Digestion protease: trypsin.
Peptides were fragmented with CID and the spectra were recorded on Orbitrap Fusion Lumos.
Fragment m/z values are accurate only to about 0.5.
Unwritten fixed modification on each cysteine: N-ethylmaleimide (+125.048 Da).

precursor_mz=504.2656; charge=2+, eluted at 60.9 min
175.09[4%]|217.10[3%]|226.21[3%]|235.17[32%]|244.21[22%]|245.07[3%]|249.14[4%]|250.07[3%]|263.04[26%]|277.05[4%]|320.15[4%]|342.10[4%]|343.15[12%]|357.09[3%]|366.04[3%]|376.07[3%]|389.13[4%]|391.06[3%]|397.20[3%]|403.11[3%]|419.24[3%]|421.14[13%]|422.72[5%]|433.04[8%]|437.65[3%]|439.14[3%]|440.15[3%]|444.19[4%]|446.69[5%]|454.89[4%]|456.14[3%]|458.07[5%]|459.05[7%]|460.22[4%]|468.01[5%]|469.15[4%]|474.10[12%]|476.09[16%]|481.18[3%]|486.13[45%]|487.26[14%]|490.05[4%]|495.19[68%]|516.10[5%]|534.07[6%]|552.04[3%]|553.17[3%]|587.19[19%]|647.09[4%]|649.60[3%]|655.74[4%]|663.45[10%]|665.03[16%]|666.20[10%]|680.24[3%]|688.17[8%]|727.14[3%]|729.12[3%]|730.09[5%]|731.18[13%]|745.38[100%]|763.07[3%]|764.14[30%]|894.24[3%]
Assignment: DFGTIMVPK (0.99)
Modified residues: none; Calculated monoisotopic mass: 1006.5158 Da; Error: +0.9 ppm; Intensity explained: 59%
Explained peaks: {"235.17": "a2", "244.21": "y2", "263.04": "b2", "343.15": "y3", "403.11": "b4-H2O", "421.14": "b4", "474.10": "y4", "495.19": "precursor-H2O(2+)", "516.10": "b5-H2O", "534.07": "b5", "587.19": "y5", "647.09": "b6-H2O", "665.03": "b6", "688.17": "y6", "745.38": "y7", "764.14": "b7"}